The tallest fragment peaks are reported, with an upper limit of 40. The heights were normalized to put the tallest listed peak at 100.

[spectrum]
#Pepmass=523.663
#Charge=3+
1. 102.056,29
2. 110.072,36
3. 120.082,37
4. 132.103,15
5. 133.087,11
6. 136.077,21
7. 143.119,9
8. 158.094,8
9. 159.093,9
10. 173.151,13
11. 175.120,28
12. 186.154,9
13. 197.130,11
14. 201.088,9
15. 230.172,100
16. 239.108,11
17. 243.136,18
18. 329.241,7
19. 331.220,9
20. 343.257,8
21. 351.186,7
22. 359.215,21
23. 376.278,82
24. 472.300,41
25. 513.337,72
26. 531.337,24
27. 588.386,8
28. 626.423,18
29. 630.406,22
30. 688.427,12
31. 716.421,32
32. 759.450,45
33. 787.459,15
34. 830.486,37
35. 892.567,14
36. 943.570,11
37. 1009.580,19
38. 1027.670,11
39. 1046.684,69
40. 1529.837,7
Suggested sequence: [TMT6plex]-TSLVEALLHK[TMT6plex]
P(correct): 99%
Mods: a TMT 6/10/11-plex tag on the N-terminus and a TMT 6/10/11-plex tag on K10
Elemental formula: C66[13C]8H127N15[15N]2O19
Calculated mass: 1567.9703 Da
Intensity explained: 50%
Bond coverage: 8 of 9
Source protein: Elongation factor G (H16_B1911, Q0JZY1)
Species: Cupriavidus necator
Neutral mass: 1567.967 Da
Residues the ladder does not order: S2-L3
Assignments:
102.056 → Imm-E
110.072 → Imm-H
230.172 → cleaved tag
331.220 → b1
376.278 → y1
513.337 → y2
531.337 → b3
626.423 → y3
630.406 → b4
759.450 → b5
830.486 → b6
943.570 → b7

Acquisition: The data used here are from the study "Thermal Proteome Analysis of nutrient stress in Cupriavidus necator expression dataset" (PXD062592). Organism of origin: Cupriavidus necator H16. The sample: strain: H16; material: cells. Proteolytic enzyme: trypsin. Measurements were performed with Q Exactive as the instrument. Note that fragments of known charge are reported as if singly charged.